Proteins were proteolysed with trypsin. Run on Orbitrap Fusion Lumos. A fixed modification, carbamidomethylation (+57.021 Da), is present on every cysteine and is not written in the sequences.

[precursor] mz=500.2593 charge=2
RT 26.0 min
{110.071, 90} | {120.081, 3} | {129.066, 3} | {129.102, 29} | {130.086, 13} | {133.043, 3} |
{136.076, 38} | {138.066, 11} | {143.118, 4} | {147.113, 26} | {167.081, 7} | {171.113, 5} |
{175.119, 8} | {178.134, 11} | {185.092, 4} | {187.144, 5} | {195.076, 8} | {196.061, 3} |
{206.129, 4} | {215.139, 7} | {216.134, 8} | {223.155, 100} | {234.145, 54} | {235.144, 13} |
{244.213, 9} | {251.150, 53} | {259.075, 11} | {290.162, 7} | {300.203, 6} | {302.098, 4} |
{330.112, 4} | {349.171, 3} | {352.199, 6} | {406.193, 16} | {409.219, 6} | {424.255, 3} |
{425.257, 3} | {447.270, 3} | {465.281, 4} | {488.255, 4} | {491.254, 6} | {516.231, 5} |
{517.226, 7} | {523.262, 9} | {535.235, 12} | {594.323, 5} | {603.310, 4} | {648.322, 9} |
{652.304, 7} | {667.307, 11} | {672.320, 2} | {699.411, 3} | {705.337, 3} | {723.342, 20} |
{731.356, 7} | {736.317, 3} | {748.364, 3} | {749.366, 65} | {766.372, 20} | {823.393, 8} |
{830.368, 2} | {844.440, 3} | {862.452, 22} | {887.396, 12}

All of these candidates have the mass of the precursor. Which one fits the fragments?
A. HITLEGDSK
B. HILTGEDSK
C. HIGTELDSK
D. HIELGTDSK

Answer: A

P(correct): 99%
Peaks accounted for: 110.071 = imm H, 129.102 = y1-H2O, 130.086 = y1-NH3, 147.113 = y1, 187.144 = int(IT-CO), 215.139 = int(IT), 216.134 = y2-H2O, 223.155 = a2, 234.145 = y2, 251.150 = b2, 302.098 = int(EGD), 349.171 = y3, 352.199 = b3, 406.193 = y4, 447.270 = b4-H2O, 465.281 = b4, 491.254 = p-H2O++, 517.226 = y5-H2O, 535.235 = y5, 594.323 = b5, 648.322 = y6, 731.356 = y7-H2O, 748.364 = b7-H2O, 749.366 = y7, 766.372 = b7, 844.440 = y8-H2O, 862.452 = y8